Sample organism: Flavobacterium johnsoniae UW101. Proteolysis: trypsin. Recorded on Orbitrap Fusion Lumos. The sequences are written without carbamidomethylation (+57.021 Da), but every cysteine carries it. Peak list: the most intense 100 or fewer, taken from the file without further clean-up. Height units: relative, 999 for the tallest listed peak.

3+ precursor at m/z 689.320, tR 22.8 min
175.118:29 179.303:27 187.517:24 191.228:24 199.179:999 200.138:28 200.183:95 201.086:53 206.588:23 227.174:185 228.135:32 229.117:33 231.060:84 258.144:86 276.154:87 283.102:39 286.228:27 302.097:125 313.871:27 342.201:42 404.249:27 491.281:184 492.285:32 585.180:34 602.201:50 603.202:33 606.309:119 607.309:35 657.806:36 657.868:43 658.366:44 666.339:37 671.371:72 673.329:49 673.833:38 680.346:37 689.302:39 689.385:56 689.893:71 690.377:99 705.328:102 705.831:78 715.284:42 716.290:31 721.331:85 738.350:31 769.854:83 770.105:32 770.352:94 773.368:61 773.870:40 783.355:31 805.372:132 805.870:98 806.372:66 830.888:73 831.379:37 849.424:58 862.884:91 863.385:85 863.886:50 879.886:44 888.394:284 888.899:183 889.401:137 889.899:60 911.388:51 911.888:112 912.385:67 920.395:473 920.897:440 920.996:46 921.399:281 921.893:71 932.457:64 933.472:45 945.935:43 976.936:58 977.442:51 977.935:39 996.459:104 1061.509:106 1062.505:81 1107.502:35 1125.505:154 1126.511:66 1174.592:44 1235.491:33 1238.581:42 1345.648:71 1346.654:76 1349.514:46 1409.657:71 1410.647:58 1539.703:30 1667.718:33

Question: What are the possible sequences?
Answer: LIDDAEGNIEM(+15.99)KDDSKEK
Est. probability: 99%

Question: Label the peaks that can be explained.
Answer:
| m/z | ion |
|---|---|
| 199.179 | a2 |
| 200.138 | int(NI-CO) |
| 200.183 | a2 M+1 |
| 201.086 | int(AE) |
| 227.174 | b2 |
| 228.135 | int(NI) |
| 229.117 | int(ID) |
| 231.060 | int(DD) |
| 258.144 | y2-H2O |
| 276.154 | y2 |
| 302.097 | int(DDA) |
| 342.201 | b3 |
| 404.249 | y3 |
| 491.281 | y4 |
| 492.285 | y4 M+1 |
| 606.309 | y5 |
| 607.309 | y5 M+1 |
| 673.329 | y12-CH4SO++ |
| 673.833 | y12-CH4SO++ M+1 |
| 705.328 | y12++ |
| 705.831 | y12++ M+1 |
| 721.331 | y6 |
| 769.854 | y13++ |
| 770.352 | y13++ M+1 |
| 773.368 | y14-CH4SO++ |
| 773.870 | y14-CH4SO++ M+1 |
| 805.372 | y14++ |
| 805.870 | y14++ M+1 |
| 806.372 | y14++ M+2 |
| 830.888 | y15-CH4SO++ |
| 849.424 | y7 |
| 862.884 | y15++ |
| 863.385 | y15++ M+1 |
| 863.886 | y15++ M+2 |
| 888.394 | y16-CH4SO++ |
| 888.899 | y16-CH4SO++ M+1 |
| 889.401 | y16-CH4SO++ M+2 |
| 889.899 | y16-CH4SO++ M+3 |
| 911.388 | y16-H2O++ |
| 911.888 | y16-NH3++ |
| 912.385 | y16-NH3++ M+1 |
| 920.395 | y16++ |
| 920.897 | y16++ M+1 |
| 921.399 | y16++ M+2 |
| 921.893 | y16++ M+3 |
| 976.936 | y17++ |
| 977.442 | y17++ M+1 |
| 977.935 | y17++ M+2 |
| 996.459 | y8 |
| 1061.509 | y9-CH4SO |
| 1062.505 | y9-CH4SO M+1 |
| 1107.502 | y9-H2O |
| 1125.505 | y9 |
| 1126.511 | y9 M+1 |
| 1174.592 | y10-CH4SO |
| 1238.581 | y10 |
| 1345.648 | y12-CH4SO |
| 1346.654 | y12-CH4SO M+1 |
| 1409.657 | y12 |

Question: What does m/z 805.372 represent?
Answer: The m/z 805.372 peak is y14++, meaning the last 14 residues (AEGNIEMKDDSKEK), charge 2+.